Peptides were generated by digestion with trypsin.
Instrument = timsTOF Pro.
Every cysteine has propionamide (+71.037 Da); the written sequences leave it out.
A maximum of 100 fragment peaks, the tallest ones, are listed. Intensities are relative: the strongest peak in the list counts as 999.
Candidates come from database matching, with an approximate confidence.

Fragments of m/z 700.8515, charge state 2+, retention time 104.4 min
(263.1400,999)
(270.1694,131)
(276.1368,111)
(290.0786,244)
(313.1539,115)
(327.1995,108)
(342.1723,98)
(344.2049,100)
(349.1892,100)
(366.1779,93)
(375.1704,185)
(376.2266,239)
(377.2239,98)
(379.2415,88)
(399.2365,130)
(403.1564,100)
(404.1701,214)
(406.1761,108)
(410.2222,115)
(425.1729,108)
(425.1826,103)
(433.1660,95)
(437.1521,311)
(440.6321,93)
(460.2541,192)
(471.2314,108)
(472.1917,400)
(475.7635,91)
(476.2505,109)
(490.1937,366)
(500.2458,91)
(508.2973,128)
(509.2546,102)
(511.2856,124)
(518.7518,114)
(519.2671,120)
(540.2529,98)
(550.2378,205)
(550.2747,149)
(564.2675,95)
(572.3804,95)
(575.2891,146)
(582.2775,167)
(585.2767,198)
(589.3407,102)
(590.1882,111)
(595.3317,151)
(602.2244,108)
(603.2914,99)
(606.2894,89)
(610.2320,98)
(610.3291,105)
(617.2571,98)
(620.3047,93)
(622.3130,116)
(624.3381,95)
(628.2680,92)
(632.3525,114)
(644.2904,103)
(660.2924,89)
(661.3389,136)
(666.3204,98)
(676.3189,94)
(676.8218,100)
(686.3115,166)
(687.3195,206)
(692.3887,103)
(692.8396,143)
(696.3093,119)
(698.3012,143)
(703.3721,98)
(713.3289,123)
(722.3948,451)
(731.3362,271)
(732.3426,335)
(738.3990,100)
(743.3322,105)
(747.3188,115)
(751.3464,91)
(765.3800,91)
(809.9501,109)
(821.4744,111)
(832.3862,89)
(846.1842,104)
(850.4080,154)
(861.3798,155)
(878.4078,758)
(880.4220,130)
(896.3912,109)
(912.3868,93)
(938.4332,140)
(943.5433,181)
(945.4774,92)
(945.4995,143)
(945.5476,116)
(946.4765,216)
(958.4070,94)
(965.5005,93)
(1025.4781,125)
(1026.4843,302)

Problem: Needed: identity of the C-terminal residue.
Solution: F (phenylalanine).

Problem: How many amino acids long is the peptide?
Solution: Number of residues: 11.

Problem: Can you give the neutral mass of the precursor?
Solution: The calculation (m/z − 1.00728) × 2 returns 1399.688 Da.

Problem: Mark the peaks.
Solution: y2 (263.1400), y3 (376.2266), b2 (290.0786), b4 (490.1937), b5 (603.2914), b6 (731.3362), b7 (878.4078), b8 (1025.4781), b4-H2O (472.1917), b5-H2O (585.2767), b6-H2O (713.3289), b7-NH3 (861.3798), a3 (375.1704), a5 (575.2891), a7 (850.4080), int(SLQF) (476.2505)

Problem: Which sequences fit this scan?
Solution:
  CDISLQFFLPF - 99%

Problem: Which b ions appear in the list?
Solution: b2, b4, b5, b6, b7 and b8.

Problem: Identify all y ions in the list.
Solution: y2 and y3.

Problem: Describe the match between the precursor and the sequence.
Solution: Since the calculated m/z is 700.8496, the error works out to +2.7 ppm.

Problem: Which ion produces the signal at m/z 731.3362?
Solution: m/z 731.3362 = b6; the first 6 residues (CDISLQ), charge 1+.